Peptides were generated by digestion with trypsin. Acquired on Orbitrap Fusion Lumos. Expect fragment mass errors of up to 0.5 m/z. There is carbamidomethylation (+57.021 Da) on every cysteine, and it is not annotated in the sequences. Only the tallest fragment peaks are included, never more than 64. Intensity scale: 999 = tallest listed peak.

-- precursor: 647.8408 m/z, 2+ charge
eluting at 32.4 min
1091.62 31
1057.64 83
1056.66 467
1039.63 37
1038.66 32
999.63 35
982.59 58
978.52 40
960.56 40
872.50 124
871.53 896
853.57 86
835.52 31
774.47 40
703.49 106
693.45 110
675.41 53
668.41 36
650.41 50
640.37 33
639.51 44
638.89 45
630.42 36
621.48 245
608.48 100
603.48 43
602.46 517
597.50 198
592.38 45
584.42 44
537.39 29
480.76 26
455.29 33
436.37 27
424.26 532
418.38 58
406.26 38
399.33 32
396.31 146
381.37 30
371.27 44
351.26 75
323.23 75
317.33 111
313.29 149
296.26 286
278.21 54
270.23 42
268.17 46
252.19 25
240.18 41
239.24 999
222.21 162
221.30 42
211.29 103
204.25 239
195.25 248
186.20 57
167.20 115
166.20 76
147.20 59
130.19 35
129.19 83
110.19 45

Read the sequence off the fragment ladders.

A neutral mass of 1293.667 Da follows from the precursor at m/z 647.8408 with charge 2+.

y series, reading in from the C-terminus, initial value water plus a proton (19.018):
y1 147.20: +128.18 = K/Q
y2 204.25: +57.05 = G
y3 317.33: +113.08 = L/I
y4 418.38: +101.05 = T
y6 602.46: +184.08 = a gap (could be A + L/I, or P + S, in either order)
y7 703.49: +101.03 = T
y8 774.47: +70.98 = A
y9 871.53: +97.06 = P
y10 999.63: +128.10 = K/Q
y11 1056.66: +57.03 = G
Subtracting the last y ion from MH+: 238.01 = a gap (could be H + T, in either order)

Start at 1.007 (a proton) and follow the b series from the N-terminus:
b2 239.24: +238.23 = a gap (could be H + T, in either order)
b3 296.26: +57.02 = G
b4 424.26: +128.00 = K/Q
b6 592.38: +168.12 = a gap (could be A + P, in either order)
b7 693.45: +101.07 = T
b? 978.52: +285.07 = a gap (could be E + R, or V + W, in either order)
b? 1091.62: +113.10 = L/I
Subtract the last b ion from the whole peptide (MH+, less water): 185.04 = a gap (could be A + N, or G + K/Q, in either order)

The steps fix {238.23}G(K/Q)PAT{184.08}TLG(K/Q), where a mass stands for residues that they leave open. Mass does not tell L from I, so L stands for either.

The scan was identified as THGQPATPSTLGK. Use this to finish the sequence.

TH accounts for the 238.23 gap (calc. 238.107).
PS accounts for the 184.08 gap (calc. 184.085).
The whole peptide comes to 1293.668 Da, against 1293.667 measured.

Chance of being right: 99%
Fragment assignments:
- 110.19: imm H
- 129.19: y1-H2O
- 147.20: y1
- 186.20: y2-H2O
- 204.25: y2
- 211.29: a2
- 221.30: b2-H2O
- 222.21: b2-NH3
- 239.24: b2
- 268.17: a3
- 278.21: b3-H2O
- 296.26: b3
- 317.33: y3
- 396.31: a4
- 406.26: b4-H2O
- 418.38: y4
- 424.26: b4
- 436.37: y9(2+)
- 584.42: y6-H2O
- 592.38: b6
- 597.50: y12(2+)
- 602.46: y6
- 603.48: y6 13C
- 638.89: precursor-H2O(2+)
- 675.41: b7-H2O
- 693.45: b7
- 703.49: y7
- 774.47: y8
- 853.57: y9-H2O
- 871.53: y9
- 872.50: y9 13C
- 960.56: b10-H2O
- 978.52: b10
- 982.59: y10-NH3
- 999.63: y10
- 1038.66: y11-H2O
- 1039.63: y11-NH3
- 1056.66: y11
- 1057.64: y11 13C
- 1091.62: b11